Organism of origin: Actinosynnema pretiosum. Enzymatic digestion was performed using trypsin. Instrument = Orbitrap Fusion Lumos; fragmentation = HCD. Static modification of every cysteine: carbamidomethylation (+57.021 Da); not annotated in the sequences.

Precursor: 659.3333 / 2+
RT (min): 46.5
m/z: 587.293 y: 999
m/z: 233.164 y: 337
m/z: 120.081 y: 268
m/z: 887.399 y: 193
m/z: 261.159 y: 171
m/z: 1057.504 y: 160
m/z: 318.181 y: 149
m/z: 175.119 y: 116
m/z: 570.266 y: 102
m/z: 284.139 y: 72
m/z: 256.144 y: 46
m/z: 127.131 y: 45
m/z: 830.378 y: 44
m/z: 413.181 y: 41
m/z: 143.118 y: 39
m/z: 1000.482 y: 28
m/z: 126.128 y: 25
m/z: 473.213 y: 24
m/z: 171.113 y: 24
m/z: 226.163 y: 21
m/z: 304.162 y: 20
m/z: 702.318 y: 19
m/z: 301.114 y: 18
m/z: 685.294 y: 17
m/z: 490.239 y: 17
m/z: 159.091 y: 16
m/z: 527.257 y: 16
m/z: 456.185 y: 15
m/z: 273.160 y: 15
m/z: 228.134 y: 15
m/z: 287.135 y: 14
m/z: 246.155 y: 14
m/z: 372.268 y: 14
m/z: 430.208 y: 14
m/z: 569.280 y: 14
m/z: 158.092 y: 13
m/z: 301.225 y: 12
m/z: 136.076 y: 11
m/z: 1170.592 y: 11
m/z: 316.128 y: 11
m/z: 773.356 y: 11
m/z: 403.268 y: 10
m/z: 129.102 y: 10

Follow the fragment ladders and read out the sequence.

The precursor sits at m/z 659.3333 with charge 2+, so the neutral mass is 1316.652 Da.

Start at 19.018 (water plus a proton) and follow the y series from the C-terminus:
y1 175.119: +156.101 = R
y2 304.162: +129.043 = E
y3 490.239: +186.077 = W
y4 587.293: +97.054 = P
y5 702.318: +115.025 = D
y6 773.356: +71.038 = A
y7 830.378: +57.022 = G
y8 887.399: +57.021 = G
y9 1000.482: +113.083 = L/I
y10 1057.504: +57.022 = G
y11 1170.592: +113.088 = L/I
The last y ion falls 147.07 short of MH+, which corresponds to F

The b series goes from the N-terminus, and its starting value is a proton (1.007):
b2 261.159: +260.152 = a gap that fits F + L/I (order open)
b3 318.181: +57.022 = G

The peptide FLGLGGADPWER is the match, with a theoretical mass of 1316.651 Da. The masses do not tell L from I, so that choice is not read from the ladders.

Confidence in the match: 99%
Fragment assignments: 120.081 (F immonium), 143.118 (int LG-CO), 158.092 (y1-NH3+), 159.091 (W immonium), 171.113 (int LG), 175.119 (y1+), 228.134 (int GLG), 233.164 (a2+), 256.144 (int PW-CO), 261.159 (b2+), 284.139 (int PW), 287.135 (y2-NH3+), 301.114 (int GGAD), 304.162 (y2+), 316.128 (int WE), 318.181 (b3+), 413.181 (int PWE), 473.213 (y3-NH3+), 490.239 (y3+), 569.280 (y4-H2O+), 570.266 (y4-NH3+), 587.293 (y4+), 685.294 (y5-NH3+), 702.318 (y5+), 773.356 (y6+), 830.378 (y7+), 887.399 (y8+), 1000.482 (y9+), 1057.504 (y10+), 1170.592 (y11+)